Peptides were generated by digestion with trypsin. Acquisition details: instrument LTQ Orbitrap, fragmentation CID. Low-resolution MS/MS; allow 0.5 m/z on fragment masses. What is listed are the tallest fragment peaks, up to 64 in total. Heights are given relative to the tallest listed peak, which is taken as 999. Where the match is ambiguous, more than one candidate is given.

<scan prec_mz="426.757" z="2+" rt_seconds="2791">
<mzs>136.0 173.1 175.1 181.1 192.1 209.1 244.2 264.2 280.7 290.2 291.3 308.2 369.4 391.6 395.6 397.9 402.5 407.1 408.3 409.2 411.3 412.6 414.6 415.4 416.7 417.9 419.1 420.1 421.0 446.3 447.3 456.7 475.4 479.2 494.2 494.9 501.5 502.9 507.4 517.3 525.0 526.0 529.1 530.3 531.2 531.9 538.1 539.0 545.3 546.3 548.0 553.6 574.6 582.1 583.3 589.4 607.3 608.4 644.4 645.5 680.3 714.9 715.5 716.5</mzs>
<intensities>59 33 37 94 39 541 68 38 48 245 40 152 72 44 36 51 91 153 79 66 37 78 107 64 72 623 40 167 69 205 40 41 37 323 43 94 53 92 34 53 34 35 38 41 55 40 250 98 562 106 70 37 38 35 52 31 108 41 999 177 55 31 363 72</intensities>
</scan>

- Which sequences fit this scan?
  1. HAVVGLTR (99%)

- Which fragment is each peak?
  175.1 -> y1, 181.1 -> a2, 209.1 -> b2, 290.2 -> b3-H2O, 308.2 -> b3, 407.1 -> b4, 417.9 -> precursor-H2O(2+), 446.3 -> y4, 447.3 -> y4 M+1, 545.3 -> y5, 546.3 -> y5 M+1, 644.4 -> y6, 645.5 -> y6 M+1, 715.5 -> y7, 716.5 -> y7 M+1

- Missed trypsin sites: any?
  Missed cleavages: none.

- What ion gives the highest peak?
  Peak at m/z 644.4, assigned y6: the last 6 residues (VVGLTR), charge 1+.

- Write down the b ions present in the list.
  b2, b3 and b4.

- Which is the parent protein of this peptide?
  Secoisolariciresinol dehydrogenase-like (KIW84_074369, A0A9D4ZXY9, Pisum sativum), residues 170 to 177 (other genes whose proteins hold it: 3).